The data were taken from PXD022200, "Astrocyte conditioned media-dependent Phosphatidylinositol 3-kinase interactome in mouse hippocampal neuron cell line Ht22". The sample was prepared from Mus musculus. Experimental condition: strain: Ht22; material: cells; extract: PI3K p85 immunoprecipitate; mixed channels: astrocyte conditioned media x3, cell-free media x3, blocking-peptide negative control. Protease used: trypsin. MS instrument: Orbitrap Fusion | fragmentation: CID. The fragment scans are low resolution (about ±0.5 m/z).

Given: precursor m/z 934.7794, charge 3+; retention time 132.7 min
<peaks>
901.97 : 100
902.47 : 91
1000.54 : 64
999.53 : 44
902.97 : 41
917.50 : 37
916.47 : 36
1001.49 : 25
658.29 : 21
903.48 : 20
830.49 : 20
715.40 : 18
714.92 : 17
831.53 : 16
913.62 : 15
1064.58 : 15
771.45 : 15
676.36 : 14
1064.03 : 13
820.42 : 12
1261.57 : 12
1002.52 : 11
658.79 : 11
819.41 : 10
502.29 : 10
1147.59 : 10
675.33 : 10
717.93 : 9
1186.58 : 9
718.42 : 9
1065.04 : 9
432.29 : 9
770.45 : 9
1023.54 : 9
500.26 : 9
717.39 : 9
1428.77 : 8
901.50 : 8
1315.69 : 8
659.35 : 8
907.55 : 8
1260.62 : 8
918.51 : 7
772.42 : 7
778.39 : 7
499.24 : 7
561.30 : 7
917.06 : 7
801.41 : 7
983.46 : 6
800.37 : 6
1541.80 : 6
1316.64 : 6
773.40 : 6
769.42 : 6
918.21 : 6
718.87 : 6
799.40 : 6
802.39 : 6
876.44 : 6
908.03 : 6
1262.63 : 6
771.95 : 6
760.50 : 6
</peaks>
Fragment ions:
432.29 → y3
561.30 → y4
658.29 → y5-H2O
676.36 → y5
714.92 → b9²⁺
771.45 → b10²⁺ or y6-H2O
819.41 → b11-H2O²⁺
876.44 → b5
901.97 → b12²⁺
903.48 → y7
983.46 → y8-NH3
999.53 → y16²⁺
1000.54 → y8
1001.49 → y8 iso1
1023.54 → b6
1064.03 → b15²⁺
1147.59 → y9
1186.58 → b7
1261.57 → y10
1262.63 → y10 iso1
1315.69 → b8
1316.64 → b8 iso1
1428.77 → b9
1541.80 → b10
Possible sequences:
  (+304.21)-EQQN(+0.98)AFYEILNM(+15.99)PNLN(+0.98)EEQR 40%
  (+304.21)-EQ(+0.98)QNAFYEILNM(+15.99)PNLN(+0.98)EEQR 25%
  (+304.21)-EQQ(+0.98)NAFYEILNM(+15.99)PNLN(+0.98)EEQR 20%
Positional isomers that this scan does not fully resolve.
Protein match: Immunoglobulin G-binding protein A (spa, P38507); Protein positions: 161-180; Species: Staphylococcus aureus; Measured neutral mass: 2801.316 Da